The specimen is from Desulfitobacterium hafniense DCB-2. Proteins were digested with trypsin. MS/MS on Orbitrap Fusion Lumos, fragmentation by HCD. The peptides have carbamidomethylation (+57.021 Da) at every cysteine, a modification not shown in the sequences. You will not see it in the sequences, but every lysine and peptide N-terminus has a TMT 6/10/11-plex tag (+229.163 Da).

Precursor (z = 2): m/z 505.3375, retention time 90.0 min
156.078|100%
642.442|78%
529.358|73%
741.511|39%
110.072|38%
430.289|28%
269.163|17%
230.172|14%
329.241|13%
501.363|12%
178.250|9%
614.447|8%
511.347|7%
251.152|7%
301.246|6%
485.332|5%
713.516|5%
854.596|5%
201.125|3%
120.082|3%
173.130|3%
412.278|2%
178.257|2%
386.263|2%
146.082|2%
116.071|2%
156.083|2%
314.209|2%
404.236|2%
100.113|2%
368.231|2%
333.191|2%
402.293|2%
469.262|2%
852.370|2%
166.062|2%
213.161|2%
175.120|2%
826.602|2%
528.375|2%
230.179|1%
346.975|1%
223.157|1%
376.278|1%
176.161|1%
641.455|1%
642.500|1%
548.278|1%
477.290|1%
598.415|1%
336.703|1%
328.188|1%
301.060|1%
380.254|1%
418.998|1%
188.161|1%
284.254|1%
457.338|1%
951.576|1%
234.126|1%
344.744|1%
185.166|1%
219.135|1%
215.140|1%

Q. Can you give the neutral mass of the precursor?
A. The calculation (m/z − 1.00728) × 2 returns 1008.660 Da.

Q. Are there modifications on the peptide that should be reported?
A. No reportable modification.

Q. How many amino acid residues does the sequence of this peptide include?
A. A total of 7 residues.

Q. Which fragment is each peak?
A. imm H at 110.072, y1 at 156.078, internal TV-CO at 173.130, internal VI-CO at 185.166, internal TV at 201.125, internal VI at 213.161, whole tag at 230.172, y2-H2O at 251.152, y2 at 269.163, a1 at 301.246, internal TVI at 314.209, b1 at 329.241, y3 at 368.231, a2 at 402.293, b2-H2O at 412.278, b2 at 430.289, a3 at 501.363, b3-H2O at 511.347, b3 at 529.358, a4 at 614.447, b4 at 642.442, a5 at 713.516, b5 at 741.511, a6 at 826.602, b6 at 854.596

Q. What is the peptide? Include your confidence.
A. VTVIVLH (prob. 98%)

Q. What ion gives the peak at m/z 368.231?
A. m/z 368.231 is y3: the last 3 residues (VLH), charge 1+.

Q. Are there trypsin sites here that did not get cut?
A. Missed cleavages: none.

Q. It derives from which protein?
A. FAD-dependent pyridine nucleotide-disulphide oxidoreductase (Dhaf_0851, B8FX28), residues 170 to 176 (other genes whose proteins hold it: 1).